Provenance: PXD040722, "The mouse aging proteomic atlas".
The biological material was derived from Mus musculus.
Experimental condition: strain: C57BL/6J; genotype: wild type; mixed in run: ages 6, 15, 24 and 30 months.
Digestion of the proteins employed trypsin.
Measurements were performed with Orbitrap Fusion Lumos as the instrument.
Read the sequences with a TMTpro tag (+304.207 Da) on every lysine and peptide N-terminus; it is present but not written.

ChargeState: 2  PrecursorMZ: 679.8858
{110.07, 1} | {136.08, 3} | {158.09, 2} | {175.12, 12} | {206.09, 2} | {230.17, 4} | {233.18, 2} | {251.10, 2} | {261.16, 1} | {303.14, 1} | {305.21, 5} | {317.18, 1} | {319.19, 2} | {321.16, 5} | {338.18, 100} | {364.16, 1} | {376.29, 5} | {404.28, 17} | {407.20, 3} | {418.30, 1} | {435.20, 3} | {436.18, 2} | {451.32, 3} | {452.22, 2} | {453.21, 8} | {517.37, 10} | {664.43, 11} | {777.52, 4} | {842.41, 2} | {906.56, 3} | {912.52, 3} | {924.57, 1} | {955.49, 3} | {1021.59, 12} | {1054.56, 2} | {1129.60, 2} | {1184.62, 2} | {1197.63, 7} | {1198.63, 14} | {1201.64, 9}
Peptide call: VIFLEN[Deamidated]YR (confidence 99%)
Modifications: deamidation on N6 | Calculated monoisotopic mass: 1357.7566 Da | Error: +0.3 ppm | Explained intensity: 76% | Bonds covered: 7 of 7 | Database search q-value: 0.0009 | Neutral mass: 1357.757 Da | Residues the ladder does not order: none
Assignments: 175.12: y1 | 338.18: y2 | 453.21: y3 | 955.49: y7 | 404.28: b1 | 517.37: b2 | 664.43: b3 | 777.52: b4 | 906.56: b5 | 1021.59: b6 | 158.09: y1-17 | 321.16: y2-17 | 435.20: y3-18 | 436.18: y3-17 | 376.29: a1 | 261.16: internal IF | 136.08: imm Y | 305.21: intact tag